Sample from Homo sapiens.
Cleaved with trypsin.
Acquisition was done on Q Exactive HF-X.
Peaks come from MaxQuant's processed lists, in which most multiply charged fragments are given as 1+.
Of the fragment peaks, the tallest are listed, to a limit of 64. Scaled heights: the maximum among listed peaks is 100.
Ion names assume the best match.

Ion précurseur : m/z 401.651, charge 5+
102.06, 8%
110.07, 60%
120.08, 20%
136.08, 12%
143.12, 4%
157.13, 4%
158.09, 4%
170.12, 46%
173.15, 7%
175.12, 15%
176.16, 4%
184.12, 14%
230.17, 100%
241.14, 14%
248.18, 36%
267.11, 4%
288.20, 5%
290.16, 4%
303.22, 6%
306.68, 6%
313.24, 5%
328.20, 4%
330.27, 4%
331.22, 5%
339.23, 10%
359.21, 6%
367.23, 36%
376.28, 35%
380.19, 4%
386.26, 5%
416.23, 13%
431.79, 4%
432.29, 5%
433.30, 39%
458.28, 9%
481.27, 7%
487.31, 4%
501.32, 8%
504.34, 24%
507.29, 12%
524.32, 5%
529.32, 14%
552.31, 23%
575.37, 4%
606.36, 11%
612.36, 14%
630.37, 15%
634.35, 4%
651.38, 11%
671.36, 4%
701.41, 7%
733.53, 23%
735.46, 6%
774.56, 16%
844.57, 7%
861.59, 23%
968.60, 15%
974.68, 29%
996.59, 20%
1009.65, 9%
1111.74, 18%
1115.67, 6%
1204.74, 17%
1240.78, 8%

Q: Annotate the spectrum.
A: y1 +K(+229.16) 376.28 | y2 +Q 504.34 | y3 +K(+229.16) 861.59 | y4 +L 974.68 | y5 +H 1111.74 | y6 +E 1240.78 | b1 +(+229.16)-H 367.23 | b1^2 184.12 | b2 +N 481.27 | b2^2 241.14 | b3 +A 552.31 | b4 +V 651.38 | y2-NH3 487.31 | y3-NH3 844.57 | b4-NH3 634.35 | a1 339.23 | a3 524.32 | internal IEH 380.19 | imm(E) 102.06 | imm(H) 110.07 | cleaved tag 230.17

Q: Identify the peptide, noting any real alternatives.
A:
1. (+229.16)-HNAVIEHLK(+229.16)QK(+229.16) - 99%

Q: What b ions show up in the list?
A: b1, b2, b3 and b4.